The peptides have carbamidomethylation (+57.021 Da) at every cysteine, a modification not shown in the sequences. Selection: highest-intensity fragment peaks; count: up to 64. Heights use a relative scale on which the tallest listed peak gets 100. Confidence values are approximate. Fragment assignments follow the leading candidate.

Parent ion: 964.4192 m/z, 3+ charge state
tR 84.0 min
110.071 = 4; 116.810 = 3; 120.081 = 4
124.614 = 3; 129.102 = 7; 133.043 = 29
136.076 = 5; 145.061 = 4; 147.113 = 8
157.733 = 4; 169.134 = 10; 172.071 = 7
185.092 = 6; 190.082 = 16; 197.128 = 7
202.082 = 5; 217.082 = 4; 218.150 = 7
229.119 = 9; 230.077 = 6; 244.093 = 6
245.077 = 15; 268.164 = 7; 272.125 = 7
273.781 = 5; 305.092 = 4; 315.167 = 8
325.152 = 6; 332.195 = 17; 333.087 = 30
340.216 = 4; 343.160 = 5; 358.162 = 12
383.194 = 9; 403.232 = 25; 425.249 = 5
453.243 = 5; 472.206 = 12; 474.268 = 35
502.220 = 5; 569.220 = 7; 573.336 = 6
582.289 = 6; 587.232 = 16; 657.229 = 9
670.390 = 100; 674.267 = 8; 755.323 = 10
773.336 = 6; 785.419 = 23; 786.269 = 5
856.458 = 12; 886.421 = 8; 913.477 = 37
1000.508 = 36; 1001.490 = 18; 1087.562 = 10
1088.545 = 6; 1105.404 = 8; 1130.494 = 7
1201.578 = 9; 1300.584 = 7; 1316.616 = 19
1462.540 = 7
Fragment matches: y1-H2O = 129.102 | imm. C(cam) = 133.043 | a2 = 145.061 | y1 = 147.113 | internal PV-CO = 169.134 | internal PS = 185.092 | internal PV = 197.128 | internal NS = 202.082 | internal ED-CO = 217.082 | y2 = 218.150 | internal LD = 229.119 | internal DN = 230.077 | internal GAD = 244.093 | internal ED = 245.077 | internal PVA = 268.164 | internal PSS = 272.125 | a3 = 305.092 | y3-NH3 = 315.167 | y3 = 332.195 | b3 = 333.087 | internal IDN = 343.160 | internal LDE = 358.162 | internal ADPV = 383.194 | y4 = 403.232 | internal PVAAN = 453.243 | internal EIDN = 472.206 | y5 = 474.268 | y6 = 573.336 | internal PSSAED = 587.232 | b7-H2O = 657.229 | y7 = 670.390 | y8 = 785.419 | b8-H2O = 786.269 | y9 = 856.458 | y10 = 913.477 | y11 = 1000.508 | b11 = 1105.404 | y13 = 1201.578 | y14 = 1316.616
Proposed sequence: DGCPSSAEDSVLDEIDNSSGADPVAANAK
Conf.: 0.99
Mods: only the fixed ones | Mass error: -1.8 ppm | Explained intensity: 77% | Cleavages seen: 15 of 28 | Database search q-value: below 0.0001 | Residues whose order the peaks leave open: D1-C3, P4-V11, L12-I15, N17-S18

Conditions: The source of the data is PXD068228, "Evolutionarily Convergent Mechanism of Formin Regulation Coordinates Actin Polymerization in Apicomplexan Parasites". The material is from Toxoplasma gondii ME49. Recorded for this sample: strain: ME49; extract: in-gel tryptic digest. The digestion used trypsin. Mass spectrometer used: Orbitrap Eclipse.